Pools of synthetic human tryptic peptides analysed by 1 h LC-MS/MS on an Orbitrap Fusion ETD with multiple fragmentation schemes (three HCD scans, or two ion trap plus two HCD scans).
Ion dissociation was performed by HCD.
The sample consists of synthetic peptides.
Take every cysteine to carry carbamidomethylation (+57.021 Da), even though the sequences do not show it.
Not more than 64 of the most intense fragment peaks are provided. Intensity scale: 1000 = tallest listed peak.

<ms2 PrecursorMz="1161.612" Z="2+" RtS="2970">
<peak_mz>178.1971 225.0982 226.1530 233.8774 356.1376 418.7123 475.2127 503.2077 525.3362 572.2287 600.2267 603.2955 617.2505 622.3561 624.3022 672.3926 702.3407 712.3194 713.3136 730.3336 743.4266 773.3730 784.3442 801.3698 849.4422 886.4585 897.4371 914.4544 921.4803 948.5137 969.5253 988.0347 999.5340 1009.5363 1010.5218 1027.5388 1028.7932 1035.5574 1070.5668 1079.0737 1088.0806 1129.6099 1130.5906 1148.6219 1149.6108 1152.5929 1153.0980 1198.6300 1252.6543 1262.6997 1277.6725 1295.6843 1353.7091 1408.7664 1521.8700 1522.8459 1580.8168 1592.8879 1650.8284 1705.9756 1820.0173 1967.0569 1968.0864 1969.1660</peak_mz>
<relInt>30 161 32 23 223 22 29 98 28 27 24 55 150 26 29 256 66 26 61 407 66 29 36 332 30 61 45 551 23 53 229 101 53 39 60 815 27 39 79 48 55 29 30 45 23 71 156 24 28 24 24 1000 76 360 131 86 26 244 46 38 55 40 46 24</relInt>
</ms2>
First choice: SHMFNIAILPQTPEAPKVSLE
Match confidence: very strong, 99%
Modified residues: none | Molecular formula: C105H168N26O31S | Theoretical neutral mass: 2321.2090 Da | Intensity explained: 86% | Bond coverage: 15 of 20 | Neutral mass: 2321.209 Da | Stretches of unproven order: S1-H2, P13-E14, P16-V18, S19-L20
Peak labels: y(12) (1295.6843), b(9) (1027.5388), b(8) (914.4544), b(6) (730.3336), y(13) (1408.7664), b(7) (801.3698), y(6) (672.3926), y(15) (1592.8879), y(9) (969.5253), b(3) (356.1376), b(2) (225.0982), prec-NH3++ (1153.0980), b(5) (617.2505), b(18)++ (988.0347), b(4) (503.2077), y(10) (1070.5668), b(12) (1353.7091), y(7) (743.4266), a(6) (702.3407), a(8) (886.4585), b(6)-NH3 (713.3136), b(9)-NH3 (1010.5218), y(17) (1820.0173), b(20)++ (1088.0806), b(20)-H2O++ (1079.0737), b(15) (1650.8284), b(9)-H2O (1009.5363), y(16) (1705.9756), b(7)-NH3 (784.3442), internal-PK (226.1530), a(7) (773.3730), internal-PQTPEA (624.3022), a(4) (475.2127), internal-PKVSL (525.3362), b(11) (1252.6543), internal-PEAPKV (622.3561), b(6)-H2O (712.3194), b(5)-NH3 (600.2267), y(11) (1198.6300), y(12)-H2O (1277.6725)